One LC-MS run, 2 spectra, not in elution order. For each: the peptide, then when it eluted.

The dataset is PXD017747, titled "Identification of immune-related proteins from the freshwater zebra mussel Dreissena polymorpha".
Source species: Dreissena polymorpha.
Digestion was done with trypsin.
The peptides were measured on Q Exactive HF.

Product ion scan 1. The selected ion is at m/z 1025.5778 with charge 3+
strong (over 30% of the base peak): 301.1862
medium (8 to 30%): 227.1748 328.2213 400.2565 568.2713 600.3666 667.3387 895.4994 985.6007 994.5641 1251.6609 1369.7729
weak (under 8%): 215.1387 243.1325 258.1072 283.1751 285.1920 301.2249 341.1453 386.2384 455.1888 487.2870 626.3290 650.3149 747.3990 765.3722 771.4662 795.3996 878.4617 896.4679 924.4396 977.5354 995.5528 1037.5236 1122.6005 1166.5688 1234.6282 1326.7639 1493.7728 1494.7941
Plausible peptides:
1) LLTPENNIVQEIEIVGNNVTLK[Carbamyl]LSVPGK (confidence 0.90)
Assigned peaks: y3 = 301.1862, y4 = 400.2565, y5 = 487.2870, y6 = 600.3666, y7 = 771.4662, y7²⁺ = 386.2384, y9 = 985.6007, y13 = 1369.7729, b2 = 227.1748, b3 = 328.2213, b8 = 895.4994, b9 = 994.5641, b10 = 1122.6005, b11 = 1251.6609, b13 = 1493.7728, y3-H2O = 283.1751, b7-NH3 = 765.3722, b8-NH3 = 878.4617, b9-NH3 = 977.5354, b11-NH3 = 1234.6282, internal-LT = 215.1387, internal-EI = 243.1325, internal-QE = 258.1072, internal-LK[Carbamyl] = 285.1920, internal-PEN = 341.1453, internal-PENN = 455.1888, internal-PENNI = 568.2713, internal-PENNIV = 667.3387
tR = 90.6 min

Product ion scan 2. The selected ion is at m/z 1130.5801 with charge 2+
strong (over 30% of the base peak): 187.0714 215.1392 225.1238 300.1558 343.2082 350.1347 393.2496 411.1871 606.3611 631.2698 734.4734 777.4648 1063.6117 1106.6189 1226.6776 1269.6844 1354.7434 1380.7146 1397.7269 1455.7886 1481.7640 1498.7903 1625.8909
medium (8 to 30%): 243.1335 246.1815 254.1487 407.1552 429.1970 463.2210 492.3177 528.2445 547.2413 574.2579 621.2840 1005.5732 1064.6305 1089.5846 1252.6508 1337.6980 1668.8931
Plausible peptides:
1) ELGEYGLTQYTEVK[Carbamyl]NVFVK (confidence 0.90)
Assigned peaks: y2 = 246.1815, y3 = 393.2496, y4 = 492.3177, y5 = 606.3611, y6 = 777.4648, y8 = 1005.5732, y9 = 1106.6189, y10 = 1269.6844, y12 = 1498.7903, y14 = 1668.8931, b2 = 243.1335, b3 = 300.1558, b4 = 429.1970, y9-NH3 = 1089.5846, y10-NH3 = 1252.6508, y11-NH3 = 1380.7146, y12-NH3 = 1481.7640, b2-H2O = 225.1238, b4-H2O = 411.1871, b6-H2O = 631.2698, a2 = 215.1392, internal-GE = 187.0714, internal-GEY = 350.1347, internal-GEYG = 407.1552, internal-LGEY = 463.2210
tR = 80.3 min